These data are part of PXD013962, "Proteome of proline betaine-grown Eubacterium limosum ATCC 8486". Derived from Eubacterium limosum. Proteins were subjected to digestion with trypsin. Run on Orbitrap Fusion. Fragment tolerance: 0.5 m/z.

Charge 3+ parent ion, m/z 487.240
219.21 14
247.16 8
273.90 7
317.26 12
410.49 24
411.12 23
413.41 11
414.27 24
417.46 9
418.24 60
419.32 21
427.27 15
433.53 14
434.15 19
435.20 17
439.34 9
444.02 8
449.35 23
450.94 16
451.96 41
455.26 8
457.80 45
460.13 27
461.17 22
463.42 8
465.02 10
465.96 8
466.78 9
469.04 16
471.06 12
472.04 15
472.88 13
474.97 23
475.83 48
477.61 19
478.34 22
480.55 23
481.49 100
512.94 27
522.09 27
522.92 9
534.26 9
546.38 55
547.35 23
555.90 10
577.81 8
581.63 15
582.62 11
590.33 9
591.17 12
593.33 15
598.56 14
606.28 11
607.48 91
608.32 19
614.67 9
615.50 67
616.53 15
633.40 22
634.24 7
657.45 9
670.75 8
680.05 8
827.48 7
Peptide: FVSHLNESGAGWR - highly likely
PTMs: none | Calculated mass: 1458.7004 Da | Explained intensity: 40% | Bond coverage: 4 of 12 | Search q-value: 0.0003 | Order not shown by the fragments: F1-V2, S3-E7, G9-A10, G11-R13
Assignments:
| m/z | ion |
|---|---|
| 418.24 | y3 |
| 546.38 | y5 |
| 273.90 | y5^2 |
| 633.40 | y6 |
| 317.26 | y6^2 |
| 607.48 | y11^2 |
| 247.16 | b2 |
| 827.48 | b7 |
| 414.27 | b7^2 |
| 457.80 | b8^2 |
| 522.09 | b10^2 |
| 219.21 | a2 |
| 481.49 | p-H2O^3 |
| 419.32 | y3 iso1 |
| 547.35 | y5 iso1 |
| 634.24 | y6 iso1 |